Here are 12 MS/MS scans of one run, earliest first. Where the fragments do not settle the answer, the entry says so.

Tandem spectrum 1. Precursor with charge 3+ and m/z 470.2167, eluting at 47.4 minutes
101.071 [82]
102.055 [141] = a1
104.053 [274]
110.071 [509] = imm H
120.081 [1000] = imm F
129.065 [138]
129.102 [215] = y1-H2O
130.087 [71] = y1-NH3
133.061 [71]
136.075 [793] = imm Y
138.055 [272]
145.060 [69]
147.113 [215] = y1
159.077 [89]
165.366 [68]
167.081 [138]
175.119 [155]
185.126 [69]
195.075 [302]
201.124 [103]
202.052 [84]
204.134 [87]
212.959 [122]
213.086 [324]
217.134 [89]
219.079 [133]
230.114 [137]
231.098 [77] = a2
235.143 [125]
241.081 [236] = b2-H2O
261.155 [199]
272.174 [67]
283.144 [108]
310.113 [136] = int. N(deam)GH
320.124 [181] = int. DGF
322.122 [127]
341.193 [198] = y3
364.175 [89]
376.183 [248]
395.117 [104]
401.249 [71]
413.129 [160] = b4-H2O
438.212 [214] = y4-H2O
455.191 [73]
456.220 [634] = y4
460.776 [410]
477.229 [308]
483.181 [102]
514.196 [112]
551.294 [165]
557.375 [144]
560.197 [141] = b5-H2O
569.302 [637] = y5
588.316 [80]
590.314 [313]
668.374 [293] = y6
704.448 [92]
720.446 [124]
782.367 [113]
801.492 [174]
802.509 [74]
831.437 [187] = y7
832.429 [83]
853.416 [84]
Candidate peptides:
  EEDGFYVIN(deam)GHK - confident, 99%
Formula: C63H89N15O22

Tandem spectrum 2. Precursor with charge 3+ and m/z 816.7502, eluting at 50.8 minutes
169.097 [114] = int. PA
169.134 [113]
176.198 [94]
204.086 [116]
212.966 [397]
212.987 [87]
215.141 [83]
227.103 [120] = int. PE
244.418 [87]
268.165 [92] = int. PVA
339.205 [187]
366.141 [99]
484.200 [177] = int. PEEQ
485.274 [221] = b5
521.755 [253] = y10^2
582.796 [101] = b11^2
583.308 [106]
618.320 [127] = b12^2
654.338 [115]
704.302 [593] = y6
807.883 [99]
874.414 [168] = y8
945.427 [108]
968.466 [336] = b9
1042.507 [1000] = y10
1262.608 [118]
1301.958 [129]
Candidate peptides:
  AGDKIPEEQPVAAVPAAVPDEESK as its M+1 isotope - fairly confident, 90%
Formula: C106H171N27O39

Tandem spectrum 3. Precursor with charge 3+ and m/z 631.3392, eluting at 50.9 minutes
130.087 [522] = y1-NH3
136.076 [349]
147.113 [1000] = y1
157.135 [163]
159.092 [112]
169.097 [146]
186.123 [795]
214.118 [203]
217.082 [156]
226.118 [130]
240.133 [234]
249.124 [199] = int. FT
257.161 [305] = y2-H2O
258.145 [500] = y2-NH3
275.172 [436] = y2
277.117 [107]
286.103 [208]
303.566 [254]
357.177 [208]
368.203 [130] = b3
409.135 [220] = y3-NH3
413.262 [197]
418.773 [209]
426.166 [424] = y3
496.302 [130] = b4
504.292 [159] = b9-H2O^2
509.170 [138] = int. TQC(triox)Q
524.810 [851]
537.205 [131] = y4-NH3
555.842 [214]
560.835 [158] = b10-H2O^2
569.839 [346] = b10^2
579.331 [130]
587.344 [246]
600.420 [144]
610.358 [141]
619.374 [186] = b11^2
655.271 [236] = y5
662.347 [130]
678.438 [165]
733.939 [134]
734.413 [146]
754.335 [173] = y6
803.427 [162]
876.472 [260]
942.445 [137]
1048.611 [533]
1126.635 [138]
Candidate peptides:
  RPNKPLFTALVTQC(triox)QK - tentative, 40%
  something else - tentative, 60%

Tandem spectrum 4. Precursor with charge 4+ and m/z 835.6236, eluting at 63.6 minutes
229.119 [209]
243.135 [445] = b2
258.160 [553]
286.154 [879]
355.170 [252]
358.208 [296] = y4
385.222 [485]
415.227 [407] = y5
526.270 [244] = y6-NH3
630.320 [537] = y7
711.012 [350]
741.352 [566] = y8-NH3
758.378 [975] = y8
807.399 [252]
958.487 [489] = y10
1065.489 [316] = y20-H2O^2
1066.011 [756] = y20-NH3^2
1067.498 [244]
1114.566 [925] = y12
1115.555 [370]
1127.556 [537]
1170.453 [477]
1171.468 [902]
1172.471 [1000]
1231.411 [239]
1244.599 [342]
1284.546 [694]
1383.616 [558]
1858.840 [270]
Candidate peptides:
  IEFDNDADPSSESKEDQWMGVTVQSQGPGGK as its M+1 isotope - tentative, 50%
  IEFDN(deam)DADPSSESKEDQWMGVTVQSQGPGGK - doubtful, 5%
  something else - tentative, 45%
A deamidated peptide is hard to tell from a heavier isotope of the unmodified one.

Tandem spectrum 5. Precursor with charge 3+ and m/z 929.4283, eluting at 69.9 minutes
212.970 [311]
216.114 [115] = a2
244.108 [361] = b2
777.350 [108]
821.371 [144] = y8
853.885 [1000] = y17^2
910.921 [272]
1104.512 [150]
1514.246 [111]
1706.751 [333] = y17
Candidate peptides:
  GWFTSGSATALPGPSLSTMDSGSGDKDR as its M+1 isotope - tentative, 60%
  something else - tentative, 40%

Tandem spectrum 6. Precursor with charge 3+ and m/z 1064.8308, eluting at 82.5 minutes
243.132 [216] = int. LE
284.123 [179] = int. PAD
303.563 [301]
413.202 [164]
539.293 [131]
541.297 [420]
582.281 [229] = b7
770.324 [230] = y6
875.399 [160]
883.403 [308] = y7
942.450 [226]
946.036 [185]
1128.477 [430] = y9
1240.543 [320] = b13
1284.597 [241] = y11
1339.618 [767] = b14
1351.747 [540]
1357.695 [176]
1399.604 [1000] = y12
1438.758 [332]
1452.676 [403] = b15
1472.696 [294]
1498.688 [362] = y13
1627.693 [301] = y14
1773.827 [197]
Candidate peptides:
  GGPADLAGLEDEDVIIEVN(deam)GVNMLDESYEK - fairly confident, 90%
Formula: C136H214N32O54S

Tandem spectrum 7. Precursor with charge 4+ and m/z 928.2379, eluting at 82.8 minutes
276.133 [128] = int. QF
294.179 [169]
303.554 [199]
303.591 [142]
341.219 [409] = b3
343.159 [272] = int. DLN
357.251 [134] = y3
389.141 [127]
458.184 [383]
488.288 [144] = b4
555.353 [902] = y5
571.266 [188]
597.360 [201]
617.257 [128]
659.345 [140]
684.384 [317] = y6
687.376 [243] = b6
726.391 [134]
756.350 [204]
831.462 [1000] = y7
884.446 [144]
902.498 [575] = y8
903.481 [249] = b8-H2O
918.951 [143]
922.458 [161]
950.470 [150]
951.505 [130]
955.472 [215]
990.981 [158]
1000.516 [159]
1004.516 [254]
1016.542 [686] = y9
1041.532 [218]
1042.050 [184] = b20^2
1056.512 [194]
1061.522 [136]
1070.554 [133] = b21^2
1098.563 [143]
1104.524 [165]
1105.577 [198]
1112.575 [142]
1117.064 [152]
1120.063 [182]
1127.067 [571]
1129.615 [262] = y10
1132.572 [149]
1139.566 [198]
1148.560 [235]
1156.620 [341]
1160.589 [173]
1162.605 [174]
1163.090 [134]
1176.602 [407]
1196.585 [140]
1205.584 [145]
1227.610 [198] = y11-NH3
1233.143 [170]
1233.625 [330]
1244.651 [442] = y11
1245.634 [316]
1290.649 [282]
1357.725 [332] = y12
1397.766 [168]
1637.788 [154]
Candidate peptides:
  LVQFQAPHLAGPH(ox)LGLESGNGGGVIDLNAFEPTLPK - doubtful, 15%
  LVQFQAPHLAGP(ox)HLGLESGNGGGVIDLNAFEPTLPK - doubtful, 10%
  LVQFQAPH(ox)LAGPHLGLESGNGGGVIDLNAFEPTLPK - doubtful, 10%
  LVQFQAP(ox)HLAGPHLGLESGNGGGVIDLNAFEPTLPK - doubtful, 5%
  something else - tentative, 60%
The site of the modification is ambiguous.

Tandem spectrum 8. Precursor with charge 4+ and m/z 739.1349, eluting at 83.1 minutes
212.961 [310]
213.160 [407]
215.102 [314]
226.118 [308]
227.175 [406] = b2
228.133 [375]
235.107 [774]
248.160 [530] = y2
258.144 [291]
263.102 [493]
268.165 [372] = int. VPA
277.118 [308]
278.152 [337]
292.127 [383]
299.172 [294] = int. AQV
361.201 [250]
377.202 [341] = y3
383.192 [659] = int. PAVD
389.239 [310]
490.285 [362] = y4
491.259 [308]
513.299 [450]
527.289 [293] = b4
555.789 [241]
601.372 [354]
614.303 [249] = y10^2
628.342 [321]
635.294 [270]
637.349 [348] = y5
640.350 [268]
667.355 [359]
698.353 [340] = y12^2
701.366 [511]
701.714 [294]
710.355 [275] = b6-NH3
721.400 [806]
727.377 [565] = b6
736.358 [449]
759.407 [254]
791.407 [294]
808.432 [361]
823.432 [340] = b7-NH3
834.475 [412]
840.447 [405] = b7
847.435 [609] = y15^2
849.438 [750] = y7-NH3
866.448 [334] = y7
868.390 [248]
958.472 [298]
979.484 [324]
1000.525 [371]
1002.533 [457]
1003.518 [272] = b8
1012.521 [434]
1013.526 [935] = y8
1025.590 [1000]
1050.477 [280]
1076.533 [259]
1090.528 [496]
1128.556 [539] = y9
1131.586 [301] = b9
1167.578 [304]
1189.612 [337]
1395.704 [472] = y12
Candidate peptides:
  ILWNAEIYQQAQVPAVDFQTFLETK as its M+1 isotope - confident, 98%
Formula: C138H206N32O40

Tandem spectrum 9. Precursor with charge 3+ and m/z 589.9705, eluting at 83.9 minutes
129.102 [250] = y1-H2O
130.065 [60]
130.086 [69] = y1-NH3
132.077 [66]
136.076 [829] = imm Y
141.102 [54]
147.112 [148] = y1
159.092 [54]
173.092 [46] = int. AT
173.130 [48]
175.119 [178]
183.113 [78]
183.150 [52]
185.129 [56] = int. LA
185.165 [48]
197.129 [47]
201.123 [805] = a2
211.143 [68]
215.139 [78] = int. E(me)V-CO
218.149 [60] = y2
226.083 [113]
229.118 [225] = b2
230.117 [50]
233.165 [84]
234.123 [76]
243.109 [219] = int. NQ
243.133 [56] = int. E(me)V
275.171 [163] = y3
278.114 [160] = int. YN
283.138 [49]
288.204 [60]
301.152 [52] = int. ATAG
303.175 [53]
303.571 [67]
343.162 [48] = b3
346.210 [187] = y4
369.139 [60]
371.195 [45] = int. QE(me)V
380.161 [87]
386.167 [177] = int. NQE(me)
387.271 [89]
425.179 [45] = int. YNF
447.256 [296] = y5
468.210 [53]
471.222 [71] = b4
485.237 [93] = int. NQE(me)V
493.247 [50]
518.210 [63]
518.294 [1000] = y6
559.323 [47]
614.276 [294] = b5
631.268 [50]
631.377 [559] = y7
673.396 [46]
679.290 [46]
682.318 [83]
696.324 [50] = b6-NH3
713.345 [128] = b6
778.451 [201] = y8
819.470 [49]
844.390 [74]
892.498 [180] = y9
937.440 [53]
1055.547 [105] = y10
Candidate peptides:
  DINQE(me)VYNFLATAGAK - leaning, 80%
  something else - doubtful, 20%

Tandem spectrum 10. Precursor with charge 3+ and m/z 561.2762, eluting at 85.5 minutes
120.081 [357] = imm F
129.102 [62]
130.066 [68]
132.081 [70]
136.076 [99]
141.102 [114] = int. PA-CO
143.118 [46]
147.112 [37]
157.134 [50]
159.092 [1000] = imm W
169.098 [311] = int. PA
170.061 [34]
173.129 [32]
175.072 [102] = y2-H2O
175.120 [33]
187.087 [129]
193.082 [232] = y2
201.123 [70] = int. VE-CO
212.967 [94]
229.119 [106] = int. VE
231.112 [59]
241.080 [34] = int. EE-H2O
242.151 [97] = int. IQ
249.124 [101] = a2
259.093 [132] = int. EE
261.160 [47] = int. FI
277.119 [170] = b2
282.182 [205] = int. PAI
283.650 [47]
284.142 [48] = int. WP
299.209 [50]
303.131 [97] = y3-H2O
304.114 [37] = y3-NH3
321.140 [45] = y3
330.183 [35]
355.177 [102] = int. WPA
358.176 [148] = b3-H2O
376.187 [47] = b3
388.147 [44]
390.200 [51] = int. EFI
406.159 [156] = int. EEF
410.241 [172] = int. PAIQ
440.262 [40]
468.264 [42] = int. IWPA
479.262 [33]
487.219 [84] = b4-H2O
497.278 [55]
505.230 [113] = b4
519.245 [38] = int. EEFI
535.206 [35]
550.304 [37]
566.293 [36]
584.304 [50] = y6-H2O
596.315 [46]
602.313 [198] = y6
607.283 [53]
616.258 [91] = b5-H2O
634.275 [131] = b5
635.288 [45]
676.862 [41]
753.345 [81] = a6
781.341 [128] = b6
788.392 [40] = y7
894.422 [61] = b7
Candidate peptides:
  EFVEEFIWPAIQSS - confident, 99%
Formula: C80H112N16O24

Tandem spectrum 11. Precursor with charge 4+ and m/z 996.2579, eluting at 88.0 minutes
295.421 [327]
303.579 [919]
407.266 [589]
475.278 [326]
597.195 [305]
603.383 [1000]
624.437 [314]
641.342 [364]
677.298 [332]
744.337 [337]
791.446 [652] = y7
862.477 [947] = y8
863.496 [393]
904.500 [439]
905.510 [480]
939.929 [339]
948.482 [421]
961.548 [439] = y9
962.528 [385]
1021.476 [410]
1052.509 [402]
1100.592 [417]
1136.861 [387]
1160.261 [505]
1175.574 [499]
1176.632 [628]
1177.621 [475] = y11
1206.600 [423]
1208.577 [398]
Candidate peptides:
  FNAHHGQTKVAYTFDAGPNAVVFTLDDTVAEFVAAVR as its M+3 isotope - tentative, 50%
  something else - tentative, 50%

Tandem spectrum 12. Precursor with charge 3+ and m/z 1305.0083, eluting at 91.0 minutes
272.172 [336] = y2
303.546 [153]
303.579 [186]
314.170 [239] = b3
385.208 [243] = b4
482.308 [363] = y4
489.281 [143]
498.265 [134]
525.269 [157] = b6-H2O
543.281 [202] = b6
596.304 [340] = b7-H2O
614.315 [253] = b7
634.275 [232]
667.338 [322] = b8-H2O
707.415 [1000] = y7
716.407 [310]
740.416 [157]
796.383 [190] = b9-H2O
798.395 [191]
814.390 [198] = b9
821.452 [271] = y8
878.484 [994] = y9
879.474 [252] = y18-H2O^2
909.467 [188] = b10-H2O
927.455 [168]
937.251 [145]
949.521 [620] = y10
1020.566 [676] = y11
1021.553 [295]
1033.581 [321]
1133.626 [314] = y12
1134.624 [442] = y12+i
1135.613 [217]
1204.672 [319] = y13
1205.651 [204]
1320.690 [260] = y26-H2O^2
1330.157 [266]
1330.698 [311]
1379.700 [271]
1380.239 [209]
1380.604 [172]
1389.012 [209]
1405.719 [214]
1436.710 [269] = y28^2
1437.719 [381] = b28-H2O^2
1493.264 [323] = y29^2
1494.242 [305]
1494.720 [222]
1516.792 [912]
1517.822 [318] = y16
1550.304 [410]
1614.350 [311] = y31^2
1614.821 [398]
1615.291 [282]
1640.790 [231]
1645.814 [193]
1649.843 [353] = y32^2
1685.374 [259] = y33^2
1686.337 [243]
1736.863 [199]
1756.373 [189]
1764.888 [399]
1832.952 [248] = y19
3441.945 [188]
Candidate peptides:
  ALEAGTAAELLDVFLDLEAHGEELAEAIAAGNPGAPLPR as its M+1 isotope - confident, 99%
Formula: C173H275N45O58

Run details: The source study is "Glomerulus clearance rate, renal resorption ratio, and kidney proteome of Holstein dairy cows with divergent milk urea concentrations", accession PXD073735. Source species: Bos taurus. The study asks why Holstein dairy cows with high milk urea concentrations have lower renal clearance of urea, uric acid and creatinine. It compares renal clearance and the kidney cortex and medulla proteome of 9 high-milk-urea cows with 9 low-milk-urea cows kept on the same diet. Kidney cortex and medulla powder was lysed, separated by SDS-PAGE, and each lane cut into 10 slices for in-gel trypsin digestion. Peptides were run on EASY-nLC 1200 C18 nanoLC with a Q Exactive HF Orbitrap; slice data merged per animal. Sample details: strain: German Holstein; material: kidney cortex and medulla; medium: total mixed ration, 15% crude protein. Proteins were subjected to digestion with trypsin. Spectra were acquired on Q Exactive HF.